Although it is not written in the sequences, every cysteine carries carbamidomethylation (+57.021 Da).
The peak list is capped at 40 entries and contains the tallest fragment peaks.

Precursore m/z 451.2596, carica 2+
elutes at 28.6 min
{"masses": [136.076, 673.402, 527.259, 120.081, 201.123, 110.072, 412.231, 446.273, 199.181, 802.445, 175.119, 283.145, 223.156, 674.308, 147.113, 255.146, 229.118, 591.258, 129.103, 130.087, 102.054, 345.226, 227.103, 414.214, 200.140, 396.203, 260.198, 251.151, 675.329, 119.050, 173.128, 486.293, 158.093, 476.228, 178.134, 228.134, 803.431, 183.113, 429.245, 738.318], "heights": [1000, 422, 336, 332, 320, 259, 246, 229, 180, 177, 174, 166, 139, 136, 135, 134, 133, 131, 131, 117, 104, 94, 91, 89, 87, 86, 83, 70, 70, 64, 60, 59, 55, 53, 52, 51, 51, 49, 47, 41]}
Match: VENITGIR
Match confidence: 99%
Competing matches: none close
PTMs: none
Precursor mass error: +2.0 ppm
Matched intensity: 28%
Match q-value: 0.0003
Measured neutral mass: 900.505 Da
Interpreted peaks: immonium E = 102.054 | y1-NH3 = 158.093 | y1 = 175.119 | a2 = 201.123 | b2 = 229.118 | y3 = 345.226 | y4-NH3 = 429.245 | y4 = 446.273 | y6 = 673.402 | y7 = 802.445

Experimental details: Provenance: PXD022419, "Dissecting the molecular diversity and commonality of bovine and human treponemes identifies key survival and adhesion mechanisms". The sample: organism: Treponema pedis; material: cell pellet. The digestion used trypsin. Measurements were performed with Q Exactive as the instrument.